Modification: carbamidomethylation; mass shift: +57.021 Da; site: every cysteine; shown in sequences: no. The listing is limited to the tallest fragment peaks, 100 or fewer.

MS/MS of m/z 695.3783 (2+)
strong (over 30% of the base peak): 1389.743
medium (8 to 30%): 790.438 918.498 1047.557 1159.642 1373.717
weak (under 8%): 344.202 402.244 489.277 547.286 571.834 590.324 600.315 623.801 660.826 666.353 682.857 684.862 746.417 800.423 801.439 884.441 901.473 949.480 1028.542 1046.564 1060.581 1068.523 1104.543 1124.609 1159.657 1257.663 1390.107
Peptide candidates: {"MVLQQK(+72.02)TSNLR": "90%"}
Modified residues: lactylation on K6; Chemical formula: C58H104N18O19S; Calculated mass: 1388.7446 Da; Precursor error: -1.8 ppm; Explained intensity: 76%; Cleavages seen: 7 of 10; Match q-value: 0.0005; Source protein: Acyl-coenzyme A synthetase ACSM1, mitochondrial (Acsm1, Q91VA0); Taxon: Mus musculus; Precursor neutral mass: 1388.742 Da; Order taken from the database: M1-V2, N9-R11
Annotation:
mz,ion
344.202,b3+
402.244,y3+
489.277,y4+
590.324,y5+
600.315,b5+
790.438,y6+
800.423,b6+
884.441,b7-NH3+
901.473,b7+
918.498,y7+
1028.542,y8-H2O+
1046.564,y8+
1159.642,y9+
1389.743,precursor+

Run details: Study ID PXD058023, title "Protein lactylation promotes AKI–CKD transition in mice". Source organism: Mus musculus. The sample: material: kidney. Digestion was done with trypsin. What were the spectra measured on? timsTOF Pro. Processing: isotope clusters collapsed and converted to charge 1; other peaks left as measured.